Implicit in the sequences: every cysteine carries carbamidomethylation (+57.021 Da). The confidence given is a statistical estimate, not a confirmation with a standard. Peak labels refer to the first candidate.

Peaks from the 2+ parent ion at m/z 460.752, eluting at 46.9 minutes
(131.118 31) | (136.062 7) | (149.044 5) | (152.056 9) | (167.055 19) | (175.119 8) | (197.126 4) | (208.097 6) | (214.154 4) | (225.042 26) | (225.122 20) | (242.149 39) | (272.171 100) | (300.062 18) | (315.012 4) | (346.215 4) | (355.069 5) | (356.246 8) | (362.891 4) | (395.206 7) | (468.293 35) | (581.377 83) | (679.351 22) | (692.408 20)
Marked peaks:
m/z 175.119: y_1
m/z 272.171: y_2
m/z 679.351: y_5
m/z 242.149: b_2
m/z 468.293: y_4-H3PO4
m/z 581.377: y_5-H3PO4
m/z 395.206: y_6-H2O^2
m/z 225.122: b_2-NH3
m/z 214.154: a_2
Best match: LQILT(ph)PR (confidence 0.98)
Modifications: phosphorylation on T5 | Calculated monoisotopic mass: 919.4892 Da | Cleavages seen: 3 of 6 | Observed mass: 919.489 Da | Order not shown by the fragments: L1-Q2, I3-T5

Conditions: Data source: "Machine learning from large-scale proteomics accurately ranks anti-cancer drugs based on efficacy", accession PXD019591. The specimen is from Homo sapiens. Recorded for this sample: material: cancer cell line. The digestion used trypsin. Measured on Q Exactive Plus.